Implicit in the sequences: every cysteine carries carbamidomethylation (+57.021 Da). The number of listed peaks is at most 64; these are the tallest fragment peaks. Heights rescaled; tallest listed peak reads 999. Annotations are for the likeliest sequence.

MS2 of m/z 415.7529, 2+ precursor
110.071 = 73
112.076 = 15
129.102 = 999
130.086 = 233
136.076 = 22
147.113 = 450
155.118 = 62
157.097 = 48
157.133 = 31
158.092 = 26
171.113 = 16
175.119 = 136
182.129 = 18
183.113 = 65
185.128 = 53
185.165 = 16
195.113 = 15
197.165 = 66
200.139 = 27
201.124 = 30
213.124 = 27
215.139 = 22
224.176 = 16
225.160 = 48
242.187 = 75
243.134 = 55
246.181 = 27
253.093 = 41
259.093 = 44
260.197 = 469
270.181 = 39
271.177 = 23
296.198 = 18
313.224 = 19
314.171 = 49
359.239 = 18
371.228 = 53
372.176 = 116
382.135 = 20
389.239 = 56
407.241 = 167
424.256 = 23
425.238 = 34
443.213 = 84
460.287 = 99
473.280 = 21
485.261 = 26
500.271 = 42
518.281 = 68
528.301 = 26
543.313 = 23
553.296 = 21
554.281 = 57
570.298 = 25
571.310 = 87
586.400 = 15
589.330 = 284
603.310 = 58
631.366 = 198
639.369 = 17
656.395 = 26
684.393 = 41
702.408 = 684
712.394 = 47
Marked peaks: 147.113 y1 +K | 260.197 y2 +L | 389.239 y3 +E | 518.281 y4 +E | 631.366 y5 +L | 702.408 y6 +A | 200.139 b2 +KA | 313.224 b3 +L | 571.310 b5 +EE | 684.393 b6 +L | 129.102 y1-18 | 130.086 y1-17 | 242.187 y2-18 | 371.228 y3-18 | 500.271 y4-18 | 182.129 b2-18 | 183.113 b2-17 | 296.198 b3-17 | 424.256 b4-18 | 425.238 b4-17 | 213.124 b4-17^2 | 553.296 b5-18 | 554.281 b5-17 | 543.313 a5 | 656.395 a6 | 407.241 prec-17^2 | 157.133 int. AL-28 | 185.128 int. AL | 215.139 int. LE-28 | 243.134 int. LE | 259.093 int. EE | 314.171 int. ALE | 372.176 int. LEE | 443.213 int. ALEE | 485.261 int. LEEL
Putative peptide: KALEELK - 0.85 or KAIEELK - 0.15
The sequence fits with Ile and with Leu.
Molecular formula: C37H67N9O12
Calculated mass: 829.4909 Da
Mass error: +0.4 ppm
Bond coverage: 6 of 6

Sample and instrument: The digest was prepared with trypsin. Measured on Orbitrap Exploris 480 (HCD).